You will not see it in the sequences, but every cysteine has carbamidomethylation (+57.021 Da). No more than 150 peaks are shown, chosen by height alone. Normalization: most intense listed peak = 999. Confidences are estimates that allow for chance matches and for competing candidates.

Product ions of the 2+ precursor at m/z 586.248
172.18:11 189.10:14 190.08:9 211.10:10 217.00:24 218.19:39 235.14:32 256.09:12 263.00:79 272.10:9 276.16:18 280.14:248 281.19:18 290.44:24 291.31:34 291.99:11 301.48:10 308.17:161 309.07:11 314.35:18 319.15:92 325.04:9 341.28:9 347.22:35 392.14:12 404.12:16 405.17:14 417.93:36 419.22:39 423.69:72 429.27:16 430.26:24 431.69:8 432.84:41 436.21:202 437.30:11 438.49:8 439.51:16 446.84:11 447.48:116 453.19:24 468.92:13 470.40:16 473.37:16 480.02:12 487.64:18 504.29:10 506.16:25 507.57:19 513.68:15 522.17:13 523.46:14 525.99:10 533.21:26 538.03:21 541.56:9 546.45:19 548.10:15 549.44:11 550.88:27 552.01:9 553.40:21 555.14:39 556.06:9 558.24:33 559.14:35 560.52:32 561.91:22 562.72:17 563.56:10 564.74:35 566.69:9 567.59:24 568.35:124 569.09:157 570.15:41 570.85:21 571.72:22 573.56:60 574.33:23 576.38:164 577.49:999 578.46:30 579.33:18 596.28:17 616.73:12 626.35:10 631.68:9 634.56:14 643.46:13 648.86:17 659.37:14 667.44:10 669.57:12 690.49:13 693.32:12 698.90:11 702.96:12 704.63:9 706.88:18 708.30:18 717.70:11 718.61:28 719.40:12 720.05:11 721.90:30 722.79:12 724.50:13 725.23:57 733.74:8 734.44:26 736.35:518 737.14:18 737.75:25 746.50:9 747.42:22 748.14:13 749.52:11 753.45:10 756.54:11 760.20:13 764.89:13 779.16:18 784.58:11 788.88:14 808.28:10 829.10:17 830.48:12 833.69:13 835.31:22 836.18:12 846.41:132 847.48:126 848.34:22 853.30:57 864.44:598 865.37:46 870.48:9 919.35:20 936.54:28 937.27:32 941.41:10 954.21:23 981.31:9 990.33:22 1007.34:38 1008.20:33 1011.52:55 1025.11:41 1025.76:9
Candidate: CFQCEQTAK
Reliability: 99%
Modifications: only the fixed ones; Molecular formula: C47H74N14O17S2; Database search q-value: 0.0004
Peak labels:
* 577.49 = prec-H2O²⁺
* 864.44 = y7
* 736.35 = y6
* 280.14 = a2
* 436.21 = b3
* 576.38 = y5
* 308.17 = b2
* 846.41 = y7-H2O
* 447.48 = y4
* 319.15 = y3
* 853.30 = b6
* 725.23 = b5
* 1011.52 = y8
* 865.37 = y7 M+1
* 218.19 = y2
* 419.22 = b3-NH3
* 1007.34 = b8-H2O
* 558.24 = y5-H2O
* 937.27 = b7-NH3
* 430.26 = y4-NH3
* 835.31 = b6-H2O
* 836.18 = b6-H2O M+1
* 437.30 = b3 M+1

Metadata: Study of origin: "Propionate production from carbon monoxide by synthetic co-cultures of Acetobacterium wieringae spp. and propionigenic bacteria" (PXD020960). Species listed for the study: Acetobacterium wieringae and Anaerotignum neopropionicum DSM 3847. Sample conditions: strain: Acetobacterium wieringae strain JM + Anaerotignum neopropionicum DSM 3847; material: cell pellet; treatment: carbon monoxide with 20 mM acetate; medium: basal medium with 1 mM formate, 0.1 g/L yeast extract, 20 mM acetate, CO/N2/CO2 (50:30:20) headspace; time: day 4; extract: SDS lysate, in-gel trypsin digest; fraction: gel slice 2. The protease here was trypsin. Tandem mass spectra were obtained on LTQ Orbitrap by means of CID fragmentation. Fragments were measured at unit resolution, so match them within 0.5 m/z.